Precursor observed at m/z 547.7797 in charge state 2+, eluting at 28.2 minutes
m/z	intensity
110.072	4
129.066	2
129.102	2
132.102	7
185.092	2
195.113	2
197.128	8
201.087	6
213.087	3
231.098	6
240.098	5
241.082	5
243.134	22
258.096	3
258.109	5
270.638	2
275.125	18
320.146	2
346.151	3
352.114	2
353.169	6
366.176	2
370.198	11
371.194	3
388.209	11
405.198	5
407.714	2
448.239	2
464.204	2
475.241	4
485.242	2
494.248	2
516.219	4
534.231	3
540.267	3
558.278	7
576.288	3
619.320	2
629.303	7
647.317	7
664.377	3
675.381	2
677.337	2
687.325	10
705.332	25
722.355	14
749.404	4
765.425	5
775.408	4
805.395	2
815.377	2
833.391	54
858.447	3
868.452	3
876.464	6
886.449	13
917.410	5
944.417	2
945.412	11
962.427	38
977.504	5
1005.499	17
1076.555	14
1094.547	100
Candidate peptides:
1. [Gln->pyro-Glu]-QPHSTIKTEA, 99%
Precursor mass error: +4.1 ppm | Bonds covered: 6 of 9 | Source protein: Beta-galactosidase (GLB1, P16278) | Species: Homo sapiens | Neutral mass: 1093.545 Da | Residues the ladder does not order: Q1-H3, S4-T5
Annotation:
| m/z | ion |
|---|---|
| 110.072 | immonium H |
| 201.087 | y2-H2O |
| 320.146 | y3 |
| 346.151 | b3 |
| 388.209 | b7++ |
| 448.239 | y4 |
| 494.248 | b9-H2O++ |
| 516.219 | b5-H2O |
| 534.231 | b5 |
| 619.320 | a6 |
| 629.303 | b6-H2O |
| 647.317 | b6 |
| 749.404 | y7 |
| 775.408 | b7 |
| 858.447 | b8-H2O |
| 868.452 | y8-H2O |
| 876.464 | b8 |
| 977.504 | a9 |
| 1005.499 | b9 |
| 1094.547 | parent |

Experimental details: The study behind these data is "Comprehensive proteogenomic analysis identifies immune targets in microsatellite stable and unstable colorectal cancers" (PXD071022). Species of origin: Homo sapiens. Sample conditions: material: primary tumor tissue (colon); clinical group: colorectal adenocarcinoma; extract: HLA class I peptides (W6/32 immunoprecipitation). Measurement was carried out with no protease digestion. Tandem mass spectra were obtained on Orbitrap Ascend.